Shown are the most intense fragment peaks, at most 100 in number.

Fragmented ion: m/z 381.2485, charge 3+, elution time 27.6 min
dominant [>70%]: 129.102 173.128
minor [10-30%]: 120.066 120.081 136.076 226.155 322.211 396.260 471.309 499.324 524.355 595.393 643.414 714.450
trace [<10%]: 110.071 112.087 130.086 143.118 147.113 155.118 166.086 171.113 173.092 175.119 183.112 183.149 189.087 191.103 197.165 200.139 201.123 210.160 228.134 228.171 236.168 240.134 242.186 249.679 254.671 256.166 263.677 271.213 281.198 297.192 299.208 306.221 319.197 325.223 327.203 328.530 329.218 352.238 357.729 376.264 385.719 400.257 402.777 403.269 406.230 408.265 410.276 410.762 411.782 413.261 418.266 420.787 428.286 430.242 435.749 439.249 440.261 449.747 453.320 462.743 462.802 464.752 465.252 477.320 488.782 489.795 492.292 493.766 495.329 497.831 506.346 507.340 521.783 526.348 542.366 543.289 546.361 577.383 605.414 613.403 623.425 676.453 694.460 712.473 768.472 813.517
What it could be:
#1 SLKVAPKVKAT | 0.99
PTMs: none
Calculated monoisotopic mass: 1140.7230 Da
Mass error: +0.5 ppm
Matched intensity: 42%
Source protein: Cytochrome b-c1 complex subunit 2, mitochondrial (UQCRC2, P22695)
Position in protein: 15-25
Protein's organism: Homo sapiens
Measured neutral mass: 1140.724 Da
Residues whose order the peaks leave open: none
Peak labels: 120.066: y(1); 173.092: y(2)-18; 173.128: a(2); 183.112: b(2)-18; 191.103: y(2); 201.123: b(2); 297.192: APK internal; 299.208: KVA internal; 319.197: y(3); 322.211: y(6)^2; 325.223: PKV internal; 329.218: b(3); 352.238: y(10)^3; 357.729: y(7)^2; 396.260: KVAP internal; 400.257: y(4)-18; 403.269: b(8)-18^2; 410.276: b(4)-18; 418.266: y(4); 428.286: b(4); 453.320: PKVK internal; 462.802: y(9)-17^2; 471.309: y(9)^2; 499.324: b(5); 524.355: PKVKA internal; 546.361: y(5); 643.414: y(6); 714.450: y(7); 813.517: y(8)

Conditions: Sample from Homo sapiens. The sample: extract: HLA-I bound peptides (immunoprecipitation). The peptides went into the measurement without being digested by a protease. The spectra come from Orbitrap Fusion Lumos, and fragmentation was by HCD.